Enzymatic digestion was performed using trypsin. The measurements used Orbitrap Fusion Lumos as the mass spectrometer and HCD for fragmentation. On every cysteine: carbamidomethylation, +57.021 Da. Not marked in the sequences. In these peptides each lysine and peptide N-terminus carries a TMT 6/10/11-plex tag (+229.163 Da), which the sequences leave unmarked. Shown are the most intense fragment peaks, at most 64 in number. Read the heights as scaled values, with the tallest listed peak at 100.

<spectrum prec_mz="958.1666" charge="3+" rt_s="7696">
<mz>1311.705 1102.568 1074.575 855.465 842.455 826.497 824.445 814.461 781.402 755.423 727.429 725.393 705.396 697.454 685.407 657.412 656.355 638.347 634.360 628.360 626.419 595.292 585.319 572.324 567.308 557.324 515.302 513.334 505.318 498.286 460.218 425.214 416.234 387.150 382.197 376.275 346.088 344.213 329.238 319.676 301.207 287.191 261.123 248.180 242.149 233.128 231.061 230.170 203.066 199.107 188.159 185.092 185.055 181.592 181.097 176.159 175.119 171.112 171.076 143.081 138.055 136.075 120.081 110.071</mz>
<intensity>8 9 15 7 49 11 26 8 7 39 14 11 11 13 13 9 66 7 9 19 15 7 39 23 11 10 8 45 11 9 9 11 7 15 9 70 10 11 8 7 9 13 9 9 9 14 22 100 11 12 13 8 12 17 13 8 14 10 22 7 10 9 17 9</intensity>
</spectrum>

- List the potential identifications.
  GGPGSAVSPYPTFNPSSDVEALHK
Match probability: 99%

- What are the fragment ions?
  110.071 immonium H, 120.081 immonium F, 136.075 immonium Y, 171.112 internal AV, 181.097 internal PT-18, 185.055 internal SD-18, 185.092 internal SP, 199.107 internal PT, 203.066 internal SD, 230.170 tag ion, 233.128 internal PY-28, 261.123 internal PY, 287.191 b1, 344.213 b2, 376.275 y1, 387.150 internal PSSD, 460.218 internal PTFN, 498.286 b4, 513.334 y2, 557.324 a5, 567.308 b5-18, 585.319 b5, 626.419 y3, 628.360 a6, 638.347 b6-18, 656.355 b6, 697.454 y4, 727.429 a7, 755.423 b7, 814.461 a8, 824.445 b8-18, 826.497 y5, 842.455 b8, 1074.575 a10, 1102.568 b10, 1311.705 y10

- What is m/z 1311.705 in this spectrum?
  m/z 1311.705, ion y10, the last 10 residues (PSSDVEALHK), charge 1+.

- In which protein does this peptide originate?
  Annexin (A0A8D0RRW8), residues 43 to 66; number of other genes with the same peptide: 5.

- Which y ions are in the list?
  y1, y2, y3, y4, y5 and y10.